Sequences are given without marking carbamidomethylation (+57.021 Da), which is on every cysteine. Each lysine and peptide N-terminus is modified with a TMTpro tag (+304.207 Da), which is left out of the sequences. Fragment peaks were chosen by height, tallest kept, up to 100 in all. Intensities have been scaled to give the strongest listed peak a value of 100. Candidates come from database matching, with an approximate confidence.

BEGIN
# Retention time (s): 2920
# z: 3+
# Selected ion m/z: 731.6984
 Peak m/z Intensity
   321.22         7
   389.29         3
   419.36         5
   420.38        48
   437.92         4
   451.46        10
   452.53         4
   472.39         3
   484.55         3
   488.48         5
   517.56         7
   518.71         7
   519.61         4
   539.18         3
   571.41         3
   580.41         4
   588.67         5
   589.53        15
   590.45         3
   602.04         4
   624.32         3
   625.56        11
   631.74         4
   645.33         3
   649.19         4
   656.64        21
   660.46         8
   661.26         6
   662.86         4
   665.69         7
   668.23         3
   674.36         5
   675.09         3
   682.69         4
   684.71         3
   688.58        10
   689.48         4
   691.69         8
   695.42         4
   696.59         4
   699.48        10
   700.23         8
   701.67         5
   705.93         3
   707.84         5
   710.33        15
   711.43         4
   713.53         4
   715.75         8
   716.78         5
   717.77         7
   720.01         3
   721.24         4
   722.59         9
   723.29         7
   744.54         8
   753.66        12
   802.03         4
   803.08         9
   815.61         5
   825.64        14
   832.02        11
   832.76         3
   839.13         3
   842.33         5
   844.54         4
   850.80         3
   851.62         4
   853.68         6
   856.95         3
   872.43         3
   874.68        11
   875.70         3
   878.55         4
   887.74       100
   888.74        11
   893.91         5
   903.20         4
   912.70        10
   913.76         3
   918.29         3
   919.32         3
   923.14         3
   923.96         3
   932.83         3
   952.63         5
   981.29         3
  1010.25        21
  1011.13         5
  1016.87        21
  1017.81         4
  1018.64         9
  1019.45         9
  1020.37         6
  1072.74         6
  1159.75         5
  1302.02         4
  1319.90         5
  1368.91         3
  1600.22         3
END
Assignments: 389.29 = y3+ +VDR, 488.48 = y4+ +V, 589.53 = y5+ +T, 688.58 = y6+ +V, 825.64 = y7+ +H, 912.70 = y8+ +S, 1072.74 = y9+ +C, 1159.75 = y10+ +S, 580.41 = y10++, 660.46 = y11++ +C, 839.13 = y14++ +PLF, 887.74 = y15++ +P, 420.38 = b1+ +D, 517.56 = b2+ +P, 874.68 = b5+ +PLF, 1368.91 = b9+, 753.66 = b10++ +H, 803.08 = b11++ +V, 853.68 = b12++ +T, 903.20 = b13++ +V, 952.63 = b14++ +V, 1010.25 = b15++ +D, 744.54 = b10-H2O++, 590.45 = y5+ isotope, 689.48 = y6+ isotope, 875.70 = b5+ isotope, 913.76 = y8+ isotope
Top hit: DPPLFCSCSHVTVVDR - 99%
Mods: only the fixed ones | Theoretical neutral mass: 2192.0679 Da | Intensity explained: 45% | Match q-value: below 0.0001 | Protein: STAM-binding protein (STAMBP, O95630) | Protein positions: 401-416 | Taxon: Homo sapiens | Stretches of unproven order: P3-F5

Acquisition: Source species: Homo sapiens. Conditions of this sample: strain: Ramos; material: cells. The protein sample was treated with trypsin for digestion. Fragmentation = CID. Fragments were measured at unit resolution, so match them within 0.5 m/z.